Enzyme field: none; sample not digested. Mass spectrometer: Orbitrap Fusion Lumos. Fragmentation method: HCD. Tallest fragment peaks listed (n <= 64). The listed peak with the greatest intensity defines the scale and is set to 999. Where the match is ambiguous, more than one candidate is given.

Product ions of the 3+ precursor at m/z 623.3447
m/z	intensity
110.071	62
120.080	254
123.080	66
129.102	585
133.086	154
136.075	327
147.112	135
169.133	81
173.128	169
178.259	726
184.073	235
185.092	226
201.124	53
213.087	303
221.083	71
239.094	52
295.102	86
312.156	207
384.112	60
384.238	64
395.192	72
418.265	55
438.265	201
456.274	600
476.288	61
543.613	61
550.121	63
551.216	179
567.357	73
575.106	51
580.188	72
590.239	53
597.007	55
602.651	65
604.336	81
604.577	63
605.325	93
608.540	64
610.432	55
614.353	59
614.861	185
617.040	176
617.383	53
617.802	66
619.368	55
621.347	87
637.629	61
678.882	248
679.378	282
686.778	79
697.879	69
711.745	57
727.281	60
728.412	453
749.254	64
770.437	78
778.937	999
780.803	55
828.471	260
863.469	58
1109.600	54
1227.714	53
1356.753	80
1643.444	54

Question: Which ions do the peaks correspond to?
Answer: y1 +K 147.112; y4 +ASL 418.265; y8(2+) 476.288; y10 +YI 1227.714; y10(2+) 614.353; y11 +E 1356.753; y11(2+) 678.882; y12(2+) +V 728.412; y13(2+) +T 778.937; y14(2+) +V 828.471; b2 +DP 213.087; b3 +V 312.156; y1-H2O 129.102; y4-NH3(2+) 201.124; b4-H2O 395.192; a2 185.092; immonium Y 136.075; y11(2+) isotope 679.378

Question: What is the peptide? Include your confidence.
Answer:
1. DPVTVEYITRYIASLK (0.99)

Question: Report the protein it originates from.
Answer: Proteasome subunit alpha type-7 (PSMA7, O14818), residues 100 to 115.

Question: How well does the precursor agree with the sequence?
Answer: From the calculated m/z, 623.3436, an error of +1.7 ppm follows.

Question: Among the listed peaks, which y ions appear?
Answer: y1, y4, y8, y10, y11, y12, y13 and y14.